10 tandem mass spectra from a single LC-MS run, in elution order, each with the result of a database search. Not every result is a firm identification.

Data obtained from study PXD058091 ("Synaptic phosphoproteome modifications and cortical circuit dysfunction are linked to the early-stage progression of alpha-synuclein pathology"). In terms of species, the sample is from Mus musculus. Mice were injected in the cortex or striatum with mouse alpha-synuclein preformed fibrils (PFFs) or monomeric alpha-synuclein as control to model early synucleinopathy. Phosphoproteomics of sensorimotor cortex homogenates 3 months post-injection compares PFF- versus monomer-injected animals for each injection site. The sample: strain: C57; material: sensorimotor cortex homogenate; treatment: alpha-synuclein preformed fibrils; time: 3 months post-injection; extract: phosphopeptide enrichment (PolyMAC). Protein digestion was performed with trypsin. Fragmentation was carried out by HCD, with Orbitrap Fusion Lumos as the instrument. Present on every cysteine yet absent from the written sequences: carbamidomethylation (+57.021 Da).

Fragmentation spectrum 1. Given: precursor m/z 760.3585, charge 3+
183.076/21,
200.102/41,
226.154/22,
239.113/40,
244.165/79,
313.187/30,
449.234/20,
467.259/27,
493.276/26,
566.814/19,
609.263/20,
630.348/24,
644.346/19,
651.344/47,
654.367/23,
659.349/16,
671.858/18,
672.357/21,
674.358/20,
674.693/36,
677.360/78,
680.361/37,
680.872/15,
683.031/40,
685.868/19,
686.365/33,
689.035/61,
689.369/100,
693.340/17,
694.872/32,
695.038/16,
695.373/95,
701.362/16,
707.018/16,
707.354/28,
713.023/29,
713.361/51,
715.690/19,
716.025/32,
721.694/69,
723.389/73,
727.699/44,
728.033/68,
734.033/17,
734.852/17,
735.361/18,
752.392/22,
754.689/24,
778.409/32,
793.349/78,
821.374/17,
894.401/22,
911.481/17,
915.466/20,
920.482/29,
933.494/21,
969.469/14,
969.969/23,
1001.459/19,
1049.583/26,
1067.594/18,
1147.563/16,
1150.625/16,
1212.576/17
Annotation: 244.165 = y2; 609.263 = y5; 793.349 = y7; 894.401 = y8; 200.102 = b2; 654.367 = b6; 821.374 = b7; 1147.563 = b10; 693.340 = b12(2+); 226.154 = y2-18; 313.187 = y3-98; 695.373 = y7-98; 933.494 = y9-98; 680.872 = y13-98(2+); 183.076 = b2-17; 239.113 = b3-18; 723.389 = b7-98; 1001.459 = b9-18; 1049.583 = b10-98; 1150.625 = b11-98; 644.346 = b12-98(2+); 694.872 = b13-98(2+); 734.852 = b13-18(2+); 735.361 = b13-17(2+); 969.469 = b18-98(2+); 727.699 = parent-98(3+); 754.689 = parent-17(3+); 728.033 = parent-98(3+) 13C; 969.969 = b18-98(2+) 13C
Shortlist:
  AQGQIRS(+79.97)PTKTHTPSPTS(+79.97)PK (high)
Theoretical neutral mass: 2278.0508 Da

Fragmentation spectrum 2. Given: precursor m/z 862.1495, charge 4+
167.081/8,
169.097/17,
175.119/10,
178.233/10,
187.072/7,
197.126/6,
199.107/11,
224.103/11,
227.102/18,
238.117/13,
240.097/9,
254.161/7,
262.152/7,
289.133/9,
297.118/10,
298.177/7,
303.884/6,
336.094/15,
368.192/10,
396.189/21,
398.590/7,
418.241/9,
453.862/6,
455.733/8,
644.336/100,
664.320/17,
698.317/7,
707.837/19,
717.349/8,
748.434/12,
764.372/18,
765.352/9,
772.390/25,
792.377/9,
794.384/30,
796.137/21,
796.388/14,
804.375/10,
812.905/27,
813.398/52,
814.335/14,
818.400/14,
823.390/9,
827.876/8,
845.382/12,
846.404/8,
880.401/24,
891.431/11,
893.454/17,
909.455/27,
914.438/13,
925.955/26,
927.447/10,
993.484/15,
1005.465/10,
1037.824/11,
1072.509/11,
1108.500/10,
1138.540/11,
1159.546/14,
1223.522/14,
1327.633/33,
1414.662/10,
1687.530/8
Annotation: 175.119 = y1; 262.152 = y2; 418.241 = y4; 644.336 = y6; 772.390 = y7; 909.455 = y8; 1072.509 = y9; 1159.546 = y10; 1327.633 = y12; 664.320 = y12(2+); 1414.662 = y13; 707.837 = y13(2+); 764.372 = y14(2+); 812.905 = y15(2+); 925.955 = y17(2+); 169.097 = b2; 336.094 = b3; 1108.500 = b21(2+); 891.431 = y8-18; 238.117 = b3-98; 1138.540 = b23-98(2+); 187.072 = internal-GE; 199.107 = internal-PT; 227.102 = internal-PE; 289.133 = internal-CK; 298.177 = internal-PLS
Shortlist:
  APS(+79.97)PTTAAGEESCKKPEPLSPASYHQPEGVSR (fairly high)
Theoretical neutral mass: 3444.5657 Da

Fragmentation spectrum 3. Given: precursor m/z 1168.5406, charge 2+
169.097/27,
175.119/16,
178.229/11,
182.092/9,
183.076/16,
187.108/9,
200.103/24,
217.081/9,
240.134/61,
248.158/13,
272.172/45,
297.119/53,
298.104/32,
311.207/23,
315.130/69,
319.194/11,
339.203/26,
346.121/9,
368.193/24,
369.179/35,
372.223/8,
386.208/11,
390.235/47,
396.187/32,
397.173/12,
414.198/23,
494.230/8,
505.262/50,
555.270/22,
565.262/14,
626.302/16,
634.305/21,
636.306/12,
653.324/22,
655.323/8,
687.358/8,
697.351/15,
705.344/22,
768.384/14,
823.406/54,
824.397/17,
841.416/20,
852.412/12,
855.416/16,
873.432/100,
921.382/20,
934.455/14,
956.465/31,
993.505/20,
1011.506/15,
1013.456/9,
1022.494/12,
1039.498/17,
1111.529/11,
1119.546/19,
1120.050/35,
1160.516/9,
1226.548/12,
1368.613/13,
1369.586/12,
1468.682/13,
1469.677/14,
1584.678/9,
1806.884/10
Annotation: 248.158 = y2; 319.194 = y3; 390.235 = y4; 505.262 = y5; 634.305 = y6; 705.344 = y7; 873.432 = y9; 1368.613 = y14; 1584.678 = y16; 200.103 = b2; 315.130 = b3; 414.198 = b4; 653.324 = b7; 1039.498 = b11; 372.223 = y4-18; 855.416 = y9-18; 956.465 = y10-98; 182.092 = b2-18; 183.076 = b2-17; 297.119 = b3-18; 298.104 = b3-17; 396.187 = b4-18; 397.173 = b4-17; 565.262 = b6-17; 1011.506 = a11; 1119.546 = parent-98(2+); 169.097 = internal-PA; 217.081 = internal-TD; 240.134 = internal-PAA; 339.203 = internal-VPAA; 369.179 = internal-PAAE; 1120.050 = parent-98(2+) 13C
Shortlist:
  QADVPAAVTDAAATT(+79.97)PAAEDAATK (fairly high)
Theoretical neutral mass: 2335.0581 Da

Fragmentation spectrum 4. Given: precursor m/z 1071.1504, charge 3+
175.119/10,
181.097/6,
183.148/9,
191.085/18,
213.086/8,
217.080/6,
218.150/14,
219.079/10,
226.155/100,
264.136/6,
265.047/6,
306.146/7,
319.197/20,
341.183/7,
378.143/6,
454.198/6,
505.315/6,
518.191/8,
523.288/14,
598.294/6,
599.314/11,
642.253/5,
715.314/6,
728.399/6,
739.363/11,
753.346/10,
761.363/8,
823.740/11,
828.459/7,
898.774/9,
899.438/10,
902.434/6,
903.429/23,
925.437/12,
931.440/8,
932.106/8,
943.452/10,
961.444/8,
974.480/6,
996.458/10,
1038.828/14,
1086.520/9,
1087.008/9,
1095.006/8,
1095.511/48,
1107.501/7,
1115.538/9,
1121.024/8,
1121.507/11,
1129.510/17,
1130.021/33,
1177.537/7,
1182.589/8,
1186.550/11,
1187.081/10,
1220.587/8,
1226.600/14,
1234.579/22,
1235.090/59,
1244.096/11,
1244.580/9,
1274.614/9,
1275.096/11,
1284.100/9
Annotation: 218.150 = y2; 319.197 = y3; 523.288 = y5; 739.363 = y7; 902.434 = y8; 1177.537 = y10; 1274.614 = y11; 1095.006 = y20(2+); 219.079 = b2; 518.191 = b5; 1129.510 = y21-98(2+); 1234.579 = y23-98(2+); 925.437 = b9-98; 191.085 = a2; 306.146 = internal-GFT; 341.183 = internal-DPK; 378.143 = internal-PLS(+79.97); 1130.021 = y21-98(2+) 13C; 1235.090 = y23-98(2+) 13C
Shortlist:
  SMSDPKPLS(+79.97)PTADESSRAPFQYSEGFTAK (low)
  SMSDPKPLSPTADESS(+79.97)RAPFQYSEGFTAK (very low)
  SMSDPKPLSPTADES(+79.97)SRAPFQYSEGFTAK (very low)
  SMSDPKPLSPT(+79.97)ADESSRAPFQYSEGFTAK (very low)
The site of the modification is ambiguous.

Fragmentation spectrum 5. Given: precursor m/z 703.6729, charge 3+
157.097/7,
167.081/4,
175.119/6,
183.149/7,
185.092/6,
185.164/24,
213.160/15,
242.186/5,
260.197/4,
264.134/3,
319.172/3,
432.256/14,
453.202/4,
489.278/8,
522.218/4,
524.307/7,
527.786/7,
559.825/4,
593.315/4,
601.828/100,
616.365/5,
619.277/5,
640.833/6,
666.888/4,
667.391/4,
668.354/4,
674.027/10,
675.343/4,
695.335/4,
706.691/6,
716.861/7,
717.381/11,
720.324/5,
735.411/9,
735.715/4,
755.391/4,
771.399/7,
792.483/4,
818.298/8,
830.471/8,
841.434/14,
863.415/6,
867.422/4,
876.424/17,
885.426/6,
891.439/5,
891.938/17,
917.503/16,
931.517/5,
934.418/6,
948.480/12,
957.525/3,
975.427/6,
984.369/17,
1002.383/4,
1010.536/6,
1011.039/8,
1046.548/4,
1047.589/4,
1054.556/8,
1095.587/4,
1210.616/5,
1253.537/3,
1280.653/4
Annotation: 175.119 = y1; 319.172 = y3; 432.256 = y4; 489.278 = y5; 717.381 = y7; 830.471 = y8; 917.503 = y9; 1054.556 = y10; 527.786 = y10(2+); 1280.653 = y12; 640.833 = y12(2+); 934.418 = y17(2+); 242.186 = b2; 675.343 = y13-98(2+); 885.426 = y17-98(2+)
Shortlist:
  LKGFDTS(+79.97)PEHSLDLGISGR (high)
Theoretical neutral mass: 2107.9939 Da

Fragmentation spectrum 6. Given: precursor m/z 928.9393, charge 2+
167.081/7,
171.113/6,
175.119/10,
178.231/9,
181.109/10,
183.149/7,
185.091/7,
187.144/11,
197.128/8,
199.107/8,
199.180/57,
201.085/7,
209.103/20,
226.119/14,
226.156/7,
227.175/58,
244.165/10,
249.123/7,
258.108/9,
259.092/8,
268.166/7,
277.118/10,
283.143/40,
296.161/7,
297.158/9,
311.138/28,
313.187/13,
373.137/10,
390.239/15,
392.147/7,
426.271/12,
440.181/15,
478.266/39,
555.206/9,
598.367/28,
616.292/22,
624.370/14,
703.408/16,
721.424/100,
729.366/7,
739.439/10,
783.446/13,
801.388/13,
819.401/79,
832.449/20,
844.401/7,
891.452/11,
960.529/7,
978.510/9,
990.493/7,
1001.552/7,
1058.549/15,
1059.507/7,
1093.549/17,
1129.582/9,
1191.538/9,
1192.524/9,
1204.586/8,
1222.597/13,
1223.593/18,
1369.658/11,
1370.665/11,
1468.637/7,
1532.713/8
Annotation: 244.165 = y2; 819.401 = y7; 1191.538 = y10; 227.175 = b2; 390.239 = b3; 226.156 = y2-18; 313.187 = y3-98; 426.271 = y4-98; 624.370 = y6-98; 721.424 = y7-98; 801.388 = y7-18; 1093.549 = y10-98; 1222.597 = y11-98; 1369.658 = y12-98; 1532.713 = y13-98; 199.180 = a2; 171.113 = internal-PT-28; 199.107 = internal-PT; 226.119 = internal-QP; 249.123 = internal-FE-28; 258.108 = internal-EQ; 277.118 = internal-FE; 283.143 = internal-YF-28; 296.161 = internal-PPT; 311.138 = internal-YF; 373.137 = internal-DEQ; 392.147 = internal-FED; 440.181 = internal-YFE; 555.206 = internal-YFED; 1223.593 = y11-98 13C; 1370.665 = y12-98 13C
Shortlist:
  LIYFEDEQPPTLS(+79.97)PK (high)
Theoretical neutral mass: 1855.8645 Da

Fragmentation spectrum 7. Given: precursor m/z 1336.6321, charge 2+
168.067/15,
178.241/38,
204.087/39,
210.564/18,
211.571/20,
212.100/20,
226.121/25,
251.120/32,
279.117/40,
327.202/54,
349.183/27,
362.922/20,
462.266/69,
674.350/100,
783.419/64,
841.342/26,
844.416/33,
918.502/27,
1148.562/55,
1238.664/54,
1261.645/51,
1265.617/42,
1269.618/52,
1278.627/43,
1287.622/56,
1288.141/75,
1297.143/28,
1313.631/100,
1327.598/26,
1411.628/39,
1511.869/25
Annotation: 349.183 = y3; 462.266 = y4; 674.350 = y6; 841.342 = y7; 1411.628 = y13; 279.117 = b2; 918.502 = b8; 1148.562 = b10; 1261.645 = b11; 844.416 = y8-98; 1313.631 = y13-98; 251.120 = a2; 1287.622 = parent-98(2+); 327.202 = internal-PTK
Shortlist:
  FMVTPTKIDDIPGLSDTS(+79.97)PDLSSR (fairly high)
  FMVTPTKIDDIPGLSDT(+79.97)SPDLSSR (very low)
The site of the modification is ambiguous.
Theoretical neutral mass: 2671.2452 Da

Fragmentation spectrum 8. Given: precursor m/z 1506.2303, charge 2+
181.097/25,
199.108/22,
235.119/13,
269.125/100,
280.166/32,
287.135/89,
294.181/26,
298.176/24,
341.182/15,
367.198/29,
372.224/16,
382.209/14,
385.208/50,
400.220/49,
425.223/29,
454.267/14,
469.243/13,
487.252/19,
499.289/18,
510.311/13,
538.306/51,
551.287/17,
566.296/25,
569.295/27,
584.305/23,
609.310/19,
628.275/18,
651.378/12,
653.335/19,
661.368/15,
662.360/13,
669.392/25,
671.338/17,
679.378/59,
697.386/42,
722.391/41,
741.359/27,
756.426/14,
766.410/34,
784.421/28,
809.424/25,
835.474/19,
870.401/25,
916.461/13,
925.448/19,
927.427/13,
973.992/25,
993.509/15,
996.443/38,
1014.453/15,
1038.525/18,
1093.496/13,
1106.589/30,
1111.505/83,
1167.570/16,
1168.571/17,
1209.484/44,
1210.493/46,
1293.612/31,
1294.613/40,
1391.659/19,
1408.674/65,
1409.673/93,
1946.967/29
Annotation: 1209.484 = y10; 287.135 = b3; 400.220 = b4; 697.386 = b7; 784.421 = b8; 1014.453 = y9-98; 1111.505 = y10-98; 1408.674 = y13-98; 269.125 = b3-18; 382.209 = b4-18; 679.378 = b7-18; 766.410 = b8-18; 372.224 = a4; 669.392 = a7; 756.426 = a8; 280.166 = internal-PTV-18; 294.181 = internal-PPV; 298.176 = internal-PTV; 385.208 = internal-PTVS; 425.223 = internal-PPVM; 538.306 = internal-PPVMI; 569.295 = internal-PTVSPS; 609.310 = internal-PSPPVM; 1210.493 = y10 13C; 1409.673 = y13-98 13C
Shortlist:
  GTQLPTVSPSPPVMIPTVPHT(+79.97)EYIEGSP (medium)
  GTQLPTVSPSPPVMIPTVPHTEYIEGS(+79.97)P (very low)
The site of the modification is ambiguous.

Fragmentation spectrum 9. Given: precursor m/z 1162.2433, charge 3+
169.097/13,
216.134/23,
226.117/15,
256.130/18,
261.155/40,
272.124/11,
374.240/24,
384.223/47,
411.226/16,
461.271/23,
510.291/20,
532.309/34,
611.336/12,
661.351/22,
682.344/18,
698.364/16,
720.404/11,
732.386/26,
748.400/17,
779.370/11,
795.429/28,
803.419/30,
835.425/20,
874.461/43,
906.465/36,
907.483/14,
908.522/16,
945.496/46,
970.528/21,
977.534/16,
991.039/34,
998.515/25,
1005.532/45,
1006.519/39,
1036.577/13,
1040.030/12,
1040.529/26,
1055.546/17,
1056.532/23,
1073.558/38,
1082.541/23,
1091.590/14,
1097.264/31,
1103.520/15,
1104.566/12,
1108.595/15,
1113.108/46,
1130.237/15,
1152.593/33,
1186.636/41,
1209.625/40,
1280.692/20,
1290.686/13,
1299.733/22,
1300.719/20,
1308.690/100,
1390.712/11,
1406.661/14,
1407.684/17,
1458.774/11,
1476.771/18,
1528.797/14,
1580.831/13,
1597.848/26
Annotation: 261.155 = y2; 374.240 = y3; 461.271 = y4; 532.309 = y5; 661.351 = y6; 732.386 = y7; 803.419 = y8; 874.461 = y9; 945.496 = y10; 1073.558 = y11; 1186.636 = y12; 1299.733 = y13; 1040.030 = y20(2+); 1103.520 = b10; 1406.661 = b13; 1055.546 = y11-18; 1056.532 = y11-17; 1597.848 = y16-98; 991.039 = y20-98(2+); 411.226 = b4-98; 510.291 = b5-98; 611.336 = b6-98; 748.400 = b7-98; 835.425 = b8-98; 906.465 = b9-98; 1005.532 = b10-98; 1152.593 = b11-98; 1209.625 = b12-98; 1308.690 = b13-98; 1476.771 = b15-98; 169.097 = internal-PA; 216.134 = internal-SK; 256.130 = internal-PAS; 272.124 = internal-AAE; 384.223 = internal-PASK; 1040.529 = y20(2+) 13C
Shortlist:
  ILS(+79.97)DVTHSAVFGVPASKS(+79.97)TQLLQAAAAEASLNK (low)
  ILS(+79.97)DVTHSAVFGVPASKST(+79.97)QLLQAAAAEASLNK (very low)
  ILS(+79.97)DVTHSAVFGVPAS(+79.97)KSTQLLQAAAAEASLNK (very low)
  ILSDVTHS(+79.97)AVFGVPASKS(+79.97)TQLLQAAAAEASLNK (very low)
The site of the modification is ambiguous.

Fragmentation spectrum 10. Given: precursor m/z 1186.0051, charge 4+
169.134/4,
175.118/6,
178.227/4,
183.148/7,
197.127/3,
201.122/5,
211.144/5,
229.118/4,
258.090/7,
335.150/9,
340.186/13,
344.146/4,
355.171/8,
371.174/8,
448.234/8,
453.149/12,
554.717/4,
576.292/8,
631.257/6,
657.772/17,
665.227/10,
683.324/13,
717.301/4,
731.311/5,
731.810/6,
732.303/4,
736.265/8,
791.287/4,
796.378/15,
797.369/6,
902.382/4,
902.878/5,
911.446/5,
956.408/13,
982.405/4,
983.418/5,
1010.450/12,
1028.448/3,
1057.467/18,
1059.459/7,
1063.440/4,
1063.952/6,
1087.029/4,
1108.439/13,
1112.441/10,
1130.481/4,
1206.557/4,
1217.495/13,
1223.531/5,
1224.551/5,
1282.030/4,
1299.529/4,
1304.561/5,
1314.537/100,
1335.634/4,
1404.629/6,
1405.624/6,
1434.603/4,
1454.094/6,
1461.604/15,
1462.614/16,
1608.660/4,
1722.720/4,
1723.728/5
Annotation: 175.118 = y1; 335.150 = y2; 448.234 = y3; 576.292 = y4; 796.378 = y6; 956.408 = y7; 1057.467 = y8; 1217.495 = y9; 1314.537 = y10; 657.772 = y10(2+); 1461.604 = y11; 731.311 = y11(2+); 1608.660 = y12; 1722.720 = y13; 453.149 = b3; 665.227 = b5; 736.265 = b6; 1108.439 = b9; 554.717 = b9(2+); 1304.561 = b11; 717.301 = b12(2+); 902.382 = b15(2+); 982.405 = b16(2+); 1112.441 = b18(2+); 1282.030 = b21(2+); 355.171 = b3-98; 1010.450 = b9-98; 1063.440 = b18-98(2+); 169.134 = internal-PV-28; 183.148 = internal-PL-28; 197.127 = internal-PV; 201.122 = internal-VE-28; 211.144 = internal-PL; 229.118 = internal-VE; 258.090 = internal-CP; 340.186 = internal-EPL; 344.146 = internal-IDD; 371.174 = internal-CPL; 631.257 = internal-PLCME; 683.324 = internal-PLEIDD; 731.810 = y11(2+) 13C; 902.878 = b15(2+) 13C; 1462.614 = y11 13C; 1723.728 = y13 13C
Shortlist:
  (+42.01)-SRS(+79.97)PDAKEDPVECPLCMEPLEIDDINFFPCTCGYQICR (fairly high)
  (+42.01)-S(+79.97)RSPDAKEDPVECPLCMEPLEIDDINFFPCTCGYQICR (very low)
The site of the modification is ambiguous.
Theoretical neutral mass: 4739.9810 Da